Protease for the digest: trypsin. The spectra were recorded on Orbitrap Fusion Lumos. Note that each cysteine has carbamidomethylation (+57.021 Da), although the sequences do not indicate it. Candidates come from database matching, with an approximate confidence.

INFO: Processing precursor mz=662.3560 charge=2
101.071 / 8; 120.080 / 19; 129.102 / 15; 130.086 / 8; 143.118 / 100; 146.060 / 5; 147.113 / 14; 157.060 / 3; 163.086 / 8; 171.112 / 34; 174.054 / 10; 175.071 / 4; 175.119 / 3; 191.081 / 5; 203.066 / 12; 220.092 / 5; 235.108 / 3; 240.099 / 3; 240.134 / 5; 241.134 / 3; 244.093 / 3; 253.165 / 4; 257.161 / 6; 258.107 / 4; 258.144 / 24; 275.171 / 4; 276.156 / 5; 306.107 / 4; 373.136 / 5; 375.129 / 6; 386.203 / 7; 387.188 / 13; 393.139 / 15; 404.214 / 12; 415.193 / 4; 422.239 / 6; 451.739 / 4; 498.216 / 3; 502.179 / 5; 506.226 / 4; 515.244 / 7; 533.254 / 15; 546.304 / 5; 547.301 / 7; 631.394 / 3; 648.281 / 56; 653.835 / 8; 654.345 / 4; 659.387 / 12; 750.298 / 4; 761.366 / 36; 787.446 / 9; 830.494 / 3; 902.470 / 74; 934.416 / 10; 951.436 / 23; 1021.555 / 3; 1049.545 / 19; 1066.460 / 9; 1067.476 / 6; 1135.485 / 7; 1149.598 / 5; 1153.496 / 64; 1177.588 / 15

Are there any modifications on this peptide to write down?
No, none.

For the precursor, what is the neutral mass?
1322.697 Da, the result of (m/z minus 1.00728) times 2.

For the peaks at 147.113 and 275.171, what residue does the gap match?
The spacing comes out at 128.058. That corresponds to glutamine (Q), residue mass 128.059.

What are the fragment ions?
* 101.071 = imm Q
* 120.080 = imm F
* 129.102 = y1-H2O
* 130.086 = y1-NH3
* 147.113 = y1
* 253.165 = b2-NH3
* 257.161 = y2-H2O
* 258.144 = y2-NH3
* 275.171 = y2
* 422.239 = y3
* 451.739 = b7^2
* 546.304 = b4
* 631.394 = a5
* 659.387 = b5
* 787.446 = b6
* 902.470 = b7
* 1049.545 = b8
* 1149.598 = a9
* 1177.588 = b9

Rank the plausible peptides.
* IREFIQDFQK - 99%